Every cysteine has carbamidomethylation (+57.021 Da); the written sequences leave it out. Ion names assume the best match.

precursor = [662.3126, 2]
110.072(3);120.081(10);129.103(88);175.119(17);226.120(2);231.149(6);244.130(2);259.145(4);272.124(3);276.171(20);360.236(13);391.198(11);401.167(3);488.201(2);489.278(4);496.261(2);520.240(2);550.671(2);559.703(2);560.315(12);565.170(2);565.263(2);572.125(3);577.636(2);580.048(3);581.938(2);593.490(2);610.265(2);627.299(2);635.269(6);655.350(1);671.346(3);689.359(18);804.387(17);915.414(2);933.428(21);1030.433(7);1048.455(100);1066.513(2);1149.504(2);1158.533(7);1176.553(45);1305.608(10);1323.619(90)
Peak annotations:
| m/z | ion |
|---|---|
| 175.119 | y(1) +R |
| 360.236 | y(3) +GK |
| 489.278 | y(4) +E |
| 560.315 | y(5) +A |
| 689.359 | y(6) +E |
| 804.387 | y(7) +D |
| 933.428 | y(8) +E |
| 1048.455 | y(9) +D |
| 1176.553 | y(10) +K |
| 276.171 | b(2) +FK |
| 391.198 | b(3) +D |
| 520.240 | b(4) +E |
| 635.269 | b(5) +D |
| 1149.504 | b(10) |
| 671.346 | y(6)-H2O |
| 915.414 | y(8)-H2O |
| 1158.533 | y(10)-H2O |
| 259.145 | b(2)-NH3 |
| 1323.619 | precursor |
| 244.130 | internal-KD |
| 488.201 | internal-KDED |
| 120.081 | Imm-F |
Suggested sequence: FKDEDEAEGKR, 0.99
Mods: none; Elemental formula: C55H86N16O22; Monoisotopic mass: 1322.6103 Da; Intensity explained: 73%; Backbone bonds with an ion: 9 of 10

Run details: Organism: Sordaria macrospora. Conditions of this sample: material: mycelium; medium: Sordaria Westergaard's medium with 50 nM biotin and 40 mg/L arginine; time: 4 days growth; treatment: biotin boost 10 µM, 30 min; extract: biotin affinity purification (Strep-Tactin). Protease for the digest: trypsin. Acquired on Q Exactive HF. The peak lists were processed by MaxQuant, which moves fragments of known charge to their 1+ m/z.